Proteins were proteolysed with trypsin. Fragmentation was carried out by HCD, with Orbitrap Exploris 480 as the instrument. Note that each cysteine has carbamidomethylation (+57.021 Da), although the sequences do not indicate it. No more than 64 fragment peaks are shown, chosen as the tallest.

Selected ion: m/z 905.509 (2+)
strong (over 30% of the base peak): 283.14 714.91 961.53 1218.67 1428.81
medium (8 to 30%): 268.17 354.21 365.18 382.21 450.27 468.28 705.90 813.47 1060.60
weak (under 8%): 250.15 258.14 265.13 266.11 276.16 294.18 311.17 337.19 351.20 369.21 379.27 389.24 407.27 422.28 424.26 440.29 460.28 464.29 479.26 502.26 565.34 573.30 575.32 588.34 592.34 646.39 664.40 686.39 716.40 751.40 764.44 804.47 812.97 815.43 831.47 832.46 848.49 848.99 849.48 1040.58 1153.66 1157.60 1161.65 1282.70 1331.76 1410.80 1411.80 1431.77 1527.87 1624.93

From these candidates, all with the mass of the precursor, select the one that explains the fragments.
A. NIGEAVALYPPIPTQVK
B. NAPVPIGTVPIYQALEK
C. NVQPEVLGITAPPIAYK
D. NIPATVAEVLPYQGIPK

Choice B, NAPVPIGTVPIYQALEK. The counts of b and y ions that match are 1 for A, 22 for B, 2 for C and 1 for D.

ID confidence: 99%
Fragment matches:
* 258.14 = y2-H2O
* 265.13 = b3-H2O
* 266.11 = b3-NH3
* 268.17 = internal APV
* 276.16 = y2
* 283.14 = b3
* 294.18 = internal PVP
* 354.21 = a4
* 365.18 = b4-NH3
* 369.21 = internal PIGT
* 382.21 = b4
* 389.24 = y3
* 407.27 = internal PVPI
* 460.28 = y4
* 464.29 = internal PVPIG
* 468.28 = internal PIGTV
* 479.26 = b5
* 502.26 = internal PIYQ
* 573.30 = internal PIYQA
* 575.32 = b6-NH3
* 588.34 = y5
* 592.34 = b6
* 686.39 = internal PIYQAL
* 705.90 = y13-H2O++
* 714.91 = y13++
* 751.40 = y6
* 764.44 = y14++
* 812.97 = y15++
* 813.47 = y15++ isotope
* 831.47 = b9-H2O
* 832.46 = b9-NH3
* 848.49 = y16++
* 848.99 = y16++ isotope
* 849.48 = b9
* 961.53 = y8
* 1060.60 = y9
* 1161.65 = y10
* 1218.67 = y11
* 1331.76 = y12
* 1410.80 = y13-H2O
* 1411.80 = y13-H2O isotope
* 1428.81 = y13
* 1527.87 = y14
* 1624.93 = y15